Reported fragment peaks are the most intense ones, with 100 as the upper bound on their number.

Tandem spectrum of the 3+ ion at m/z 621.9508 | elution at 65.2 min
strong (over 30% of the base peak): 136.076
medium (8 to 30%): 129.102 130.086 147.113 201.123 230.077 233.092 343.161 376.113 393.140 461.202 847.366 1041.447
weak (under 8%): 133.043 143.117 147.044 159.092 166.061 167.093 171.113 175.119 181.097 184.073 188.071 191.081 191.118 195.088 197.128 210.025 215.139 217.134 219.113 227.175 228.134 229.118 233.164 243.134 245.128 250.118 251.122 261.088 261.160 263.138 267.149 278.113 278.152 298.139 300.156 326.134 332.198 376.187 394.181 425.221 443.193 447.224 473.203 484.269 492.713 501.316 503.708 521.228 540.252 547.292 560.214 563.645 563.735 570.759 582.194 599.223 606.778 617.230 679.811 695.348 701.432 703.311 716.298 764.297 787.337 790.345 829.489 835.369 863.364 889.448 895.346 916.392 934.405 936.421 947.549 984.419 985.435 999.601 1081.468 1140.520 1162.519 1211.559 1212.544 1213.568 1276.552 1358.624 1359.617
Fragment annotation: [(147.11, "y1 +K"), (278.15, "y2 +M"), (425.22, "y3 +F"), (540.25, "y4 +D"), (703.31, "y5 +Y"), (790.35, "y6 +S"), (847.37, "y7 +G"), (984.42, "y8 +H"), (492.71, "y8 2+"), (1041.45, "y9 +G"), (521.23, "y9 2+"), (1140.52, "y10 +V"), (570.76, "y10 2+"), (1211.56, "y11 +A"), (1358.62, "y12 +F"), (679.81, "y12 2+"), (278.11, "b2 +YN"), (393.14, "b3 +D"), (129.10, "y1-H2O"), (130.09, "y1-NH3"), (261.09, "b2-NH3"), (376.11, "b3-NH3"), (250.12, "a2"), (143.12, "internal AV-CO"), (167.09, "internal GH-CO"), (171.11, "internal AV"), (191.12, "internal FA-CO"), (195.09, "internal GH"), (201.12, "internal DL-CO"), (219.11, "internal FA"), (228.13, "internal AVG"), (229.12, "internal DL"), (230.08, "internal ND"), (233.16, "internal LF-CO"), (261.16, "internal LF"), (332.20, "internal LFA"), (343.16, "internal NDL"), (376.19, "internal DLF"), (447.22, "internal DLFA"), (136.08, "imm Y"), (1359.62, "y12 iso1")]
Best candidate: YNDLFAVGHGSYDFMK
Estimated probability: 99%
Runners-up: nothing close
Modifications: none
Calculated mass: 1862.8298 Da
Precursor mass error: +0.4 ppm
Explained intensity: 63%
Cleavages seen: 14 of 15
Probably mixed in: IEGLQSLVNLR (2+, m/z 621.36): y1 175.12, b2 243.13, b3 300.16, y4 501.32, y6 701.43, y7 829.49

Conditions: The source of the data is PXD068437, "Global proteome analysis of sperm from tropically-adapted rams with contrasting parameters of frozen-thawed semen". The sample analysed here came from Ovis aries. Label-free shotgun proteomics of sperm from tropically adapted hair rams classified as high or low semen freezability based on the loss of post-thaw motility. Each ram contributed two pooled sperm samples, from odd- and even-numbered collection days, each run in technical duplicate. The aim was to find proteins linked to sperm cryotolerance. The digest was prepared with trypsin. The mass spectrometer used for acquisition was Q Exactive Plus.